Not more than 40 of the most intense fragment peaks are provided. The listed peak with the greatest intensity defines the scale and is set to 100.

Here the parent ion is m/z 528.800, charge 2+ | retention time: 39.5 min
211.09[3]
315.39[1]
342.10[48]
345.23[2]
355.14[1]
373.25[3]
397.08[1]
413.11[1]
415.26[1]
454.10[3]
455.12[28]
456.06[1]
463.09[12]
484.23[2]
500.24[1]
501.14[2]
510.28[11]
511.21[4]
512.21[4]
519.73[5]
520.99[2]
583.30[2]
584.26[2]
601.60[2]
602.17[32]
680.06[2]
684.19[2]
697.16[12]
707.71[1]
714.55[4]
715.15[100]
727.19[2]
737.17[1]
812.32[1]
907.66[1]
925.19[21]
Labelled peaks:
- 342.10: y3
- 455.12: y4
- 684.19: y6
- 373.25: b4
- 602.17: b6
- 715.15: b7
- 925.19: b9
- 584.26: b6-H2O
- 697.16: b7-H2O
- 519.73: precursor-H2O++
Ranking:
* EGSVTQIPIL - 0.99
Molecular formula: C47H81N11O16
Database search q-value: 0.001
From protein: A-type ATP synthase subunit B (atpB, Q9HNE4)
Taxon: Halobacterium salinarum
Specificity: one end was not made by the enzyme
Residues whose order the peaks leave open: E1-V4, T5-Q6, P8-I9

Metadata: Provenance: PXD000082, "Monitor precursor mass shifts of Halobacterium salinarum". Organisms in this study: Halobacterium salinarum and Homo sapiens. Sample details: strain: NRC-1; material: gas vesicle-depleted cell lysate; medium: complex Halobacterium medium with trace metals (CM+). Digestion enzyme: trypsin. Measured on LTQ Orbitrap (CID). Fragment m/z values are accurate only to about 0.5.